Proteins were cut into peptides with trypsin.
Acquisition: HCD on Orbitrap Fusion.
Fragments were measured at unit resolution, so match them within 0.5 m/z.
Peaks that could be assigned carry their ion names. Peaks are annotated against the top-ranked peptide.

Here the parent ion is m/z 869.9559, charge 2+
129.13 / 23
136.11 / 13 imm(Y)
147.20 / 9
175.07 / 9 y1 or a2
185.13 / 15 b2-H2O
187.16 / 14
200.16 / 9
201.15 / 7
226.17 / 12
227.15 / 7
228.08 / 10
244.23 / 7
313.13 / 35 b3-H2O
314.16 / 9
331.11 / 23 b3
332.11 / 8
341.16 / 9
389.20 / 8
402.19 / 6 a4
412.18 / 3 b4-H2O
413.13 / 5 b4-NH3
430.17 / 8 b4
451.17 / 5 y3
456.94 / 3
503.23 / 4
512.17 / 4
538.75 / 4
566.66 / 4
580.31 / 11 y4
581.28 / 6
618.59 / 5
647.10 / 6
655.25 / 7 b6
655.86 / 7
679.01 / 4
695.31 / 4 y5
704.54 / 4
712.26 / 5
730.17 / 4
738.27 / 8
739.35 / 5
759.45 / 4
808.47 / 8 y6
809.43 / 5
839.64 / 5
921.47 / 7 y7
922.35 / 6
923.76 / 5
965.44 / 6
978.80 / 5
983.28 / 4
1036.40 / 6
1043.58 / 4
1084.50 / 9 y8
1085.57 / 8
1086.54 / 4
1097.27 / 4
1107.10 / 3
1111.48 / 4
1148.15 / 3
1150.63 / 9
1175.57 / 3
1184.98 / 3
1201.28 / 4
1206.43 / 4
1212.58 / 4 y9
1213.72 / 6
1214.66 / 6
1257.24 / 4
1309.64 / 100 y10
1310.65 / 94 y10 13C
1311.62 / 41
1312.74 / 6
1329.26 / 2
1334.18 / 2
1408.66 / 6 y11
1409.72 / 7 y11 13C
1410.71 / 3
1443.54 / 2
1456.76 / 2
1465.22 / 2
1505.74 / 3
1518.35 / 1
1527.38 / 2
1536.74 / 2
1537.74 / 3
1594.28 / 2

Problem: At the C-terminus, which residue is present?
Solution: R, that is, arginine.

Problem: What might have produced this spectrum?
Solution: TTQVPQYILDEYIR
Confidence in the match: near certain, 99%